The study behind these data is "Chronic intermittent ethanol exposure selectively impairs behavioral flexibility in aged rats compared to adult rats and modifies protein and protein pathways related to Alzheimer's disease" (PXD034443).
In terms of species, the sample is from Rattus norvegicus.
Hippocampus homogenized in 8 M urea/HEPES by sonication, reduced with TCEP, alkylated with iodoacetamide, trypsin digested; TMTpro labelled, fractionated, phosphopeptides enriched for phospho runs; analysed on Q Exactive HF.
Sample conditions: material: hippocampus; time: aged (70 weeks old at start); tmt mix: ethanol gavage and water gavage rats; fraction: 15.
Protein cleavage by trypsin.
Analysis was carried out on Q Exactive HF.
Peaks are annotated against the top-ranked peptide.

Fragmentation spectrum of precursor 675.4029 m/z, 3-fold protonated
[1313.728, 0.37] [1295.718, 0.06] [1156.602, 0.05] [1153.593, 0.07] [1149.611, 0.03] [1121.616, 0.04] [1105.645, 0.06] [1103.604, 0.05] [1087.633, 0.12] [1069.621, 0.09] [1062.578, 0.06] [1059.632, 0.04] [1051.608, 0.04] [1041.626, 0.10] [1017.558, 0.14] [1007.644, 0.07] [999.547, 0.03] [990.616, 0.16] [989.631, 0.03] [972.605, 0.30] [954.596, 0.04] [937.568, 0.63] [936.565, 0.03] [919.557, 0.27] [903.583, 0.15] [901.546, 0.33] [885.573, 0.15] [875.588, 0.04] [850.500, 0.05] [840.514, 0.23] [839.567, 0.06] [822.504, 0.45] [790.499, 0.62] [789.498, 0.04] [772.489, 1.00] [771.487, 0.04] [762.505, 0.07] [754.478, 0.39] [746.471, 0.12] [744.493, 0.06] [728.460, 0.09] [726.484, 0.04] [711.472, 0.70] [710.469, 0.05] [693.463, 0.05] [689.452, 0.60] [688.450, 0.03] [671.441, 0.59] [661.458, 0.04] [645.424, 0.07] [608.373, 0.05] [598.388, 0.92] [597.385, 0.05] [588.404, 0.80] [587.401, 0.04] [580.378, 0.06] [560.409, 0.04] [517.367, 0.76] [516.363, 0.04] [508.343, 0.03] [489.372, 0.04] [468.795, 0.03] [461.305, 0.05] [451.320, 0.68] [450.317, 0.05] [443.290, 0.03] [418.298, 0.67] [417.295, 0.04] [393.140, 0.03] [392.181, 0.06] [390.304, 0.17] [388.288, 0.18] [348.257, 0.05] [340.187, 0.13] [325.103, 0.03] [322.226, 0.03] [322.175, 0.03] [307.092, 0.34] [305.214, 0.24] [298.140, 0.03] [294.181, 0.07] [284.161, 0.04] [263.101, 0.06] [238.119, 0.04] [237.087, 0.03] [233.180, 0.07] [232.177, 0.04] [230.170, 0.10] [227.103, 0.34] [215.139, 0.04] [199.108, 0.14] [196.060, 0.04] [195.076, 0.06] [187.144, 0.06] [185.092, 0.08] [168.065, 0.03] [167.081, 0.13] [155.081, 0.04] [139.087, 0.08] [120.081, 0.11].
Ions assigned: 772.489 b5-H2O | 598.388 y2 | 588.404 b3 | 517.367 b2 | 711.472 y3 | 451.320 y1 | 418.298 b1 | 937.568 y5 | 790.499 b5 | 689.452 b4 | 671.441 b4-H2O | 822.504 y4-H2O | 1313.728 b10 | 227.103 internal-PE | 972.605 b7-H2O | 919.557 y5-H2O | 305.214 tag ion | 840.514 y4 | 390.304 a1 | 990.616 b7 | 903.583 b6 | 885.573 b6-H2O | 199.108 internal-PE-CO | 1017.558 y6-NH3 | 167.081 internal-N[-17.0265]P-CO | 340.187 internal-PEL | 1087.633 b8 | 120.081 F immonium | 1069.621 b8-H2O | 762.505 a5 | 580.378 y2-H2O | 187.144 internal-TL-CO | 1295.718 b10-H2O | 195.076 internal-N[-17.0265]P | 693.463 y3-H2O | 1103.604 y7-H2O | 661.458 a4 | 1059.632 a8 | 560.409 a3 | 215.139 internal-TL | 875.588 a6 | 1121.616 y7 | 489.372 a2 | 322.175 internal-PEL-H2O | 298.140 internal-LSN[-17.0265]
Potential peptides: {"[+304.2071]-IVATTLSN[-17.0265]PELFK[+304.2071]": 0.75, "something unlisted": 0.25}